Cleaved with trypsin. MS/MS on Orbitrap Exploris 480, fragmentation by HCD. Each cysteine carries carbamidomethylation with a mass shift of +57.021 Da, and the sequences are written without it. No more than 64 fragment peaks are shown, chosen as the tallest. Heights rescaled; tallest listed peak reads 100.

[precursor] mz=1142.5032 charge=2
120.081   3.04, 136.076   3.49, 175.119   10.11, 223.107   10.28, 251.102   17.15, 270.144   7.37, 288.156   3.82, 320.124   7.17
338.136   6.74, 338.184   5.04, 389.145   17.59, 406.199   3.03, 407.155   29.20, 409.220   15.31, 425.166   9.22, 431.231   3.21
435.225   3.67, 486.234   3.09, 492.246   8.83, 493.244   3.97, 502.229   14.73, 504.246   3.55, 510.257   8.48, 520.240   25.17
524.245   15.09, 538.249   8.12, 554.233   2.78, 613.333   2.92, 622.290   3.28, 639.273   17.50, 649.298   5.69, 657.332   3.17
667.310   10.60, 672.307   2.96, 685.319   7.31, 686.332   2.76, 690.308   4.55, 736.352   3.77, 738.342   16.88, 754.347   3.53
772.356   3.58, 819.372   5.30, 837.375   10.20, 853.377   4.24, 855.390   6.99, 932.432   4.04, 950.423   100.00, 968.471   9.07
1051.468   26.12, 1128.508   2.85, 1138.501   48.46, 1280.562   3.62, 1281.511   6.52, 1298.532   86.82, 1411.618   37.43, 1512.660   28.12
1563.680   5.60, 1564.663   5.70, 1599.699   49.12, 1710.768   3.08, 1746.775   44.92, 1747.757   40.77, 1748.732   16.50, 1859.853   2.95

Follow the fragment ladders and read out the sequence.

In neutral form, the 2+ precursor at m/z 1142.5032 has a mass of 2282.992 Da.

We read the y series from the C-terminus, starting from water plus a proton (19.018):
y1 175.119: +156.101 = R
y2 338.184: +163.065 = Y
y3 409.220: +71.036 = A
y4 524.245: +115.025 = D
y5 639.273: +115.028 = D
y6 738.342: +99.069 = V
y7 853.377: +115.035 = D
y8 950.423: +97.046 = P
y9 1051.468: +101.045 = T
y10 1138.501: +87.033 = S
y11 1298.532: +160.031 = C(+57.02)
y12 1411.618: +113.086 = L/I
y13 1512.660: +101.042 = T
y14 1599.699: +87.039 = S
y15 1746.775: +147.076 = F
y16 1859.853: +113.078 = L/I
From the end of the y ladder to the whole peptide (MH+): 424.15 = unidentified residues

The b ions, taken from the N-terminus, build up from a proton (1.007):
b2 251.102: +250.095 = a mass that would fit S + Y
b3 338.136: +87.034 = S
b4 425.166: +87.030 = S
b5 538.249: +113.083 = L/I
b6 685.319: +147.070 = F
b7 772.356: +87.037 = S

Partial sequence: [gap 250.095]SSLFSTLCSTPDVDDAYR. Read L as L or I.

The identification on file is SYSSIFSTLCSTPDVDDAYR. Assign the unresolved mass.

250.095 = SY (calculated 250.095)
Whole peptide: calculated 2283.000 Da, measured 2282.992.

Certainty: secure, 99%
Ions assigned: immonium F = 120.081, immonium Y = 136.076, y1 = 175.119, a2 = 223.107, b2 = 251.102, SSI-H2O internal = 270.144, SSI internal = 288.156, b3-H2O = 320.124, b3 = 338.136, y2 = 338.184, b4-H2O = 407.155, y3 = 409.220, b4 = 425.166, SSIF internal = 435.225, a5 = 510.257, b5-H2O = 520.240, y4 = 524.245, b5 = 538.249, y5 = 639.273, b6-H2O = 667.310, b6 = 685.319, y6 = 738.342, b7-H2O = 754.347, b7 = 772.356, y7 = 853.377, b8-H2O = 855.390, y8 = 950.423, b9-H2O = 968.471, y9 = 1051.468, b10-H2O = 1128.508, y10 = 1138.501, y11-NH3 = 1281.511, y11 = 1298.532, y12 = 1411.618, y13 = 1512.660, y14 = 1599.699, y15 = 1746.775, y16 = 1859.853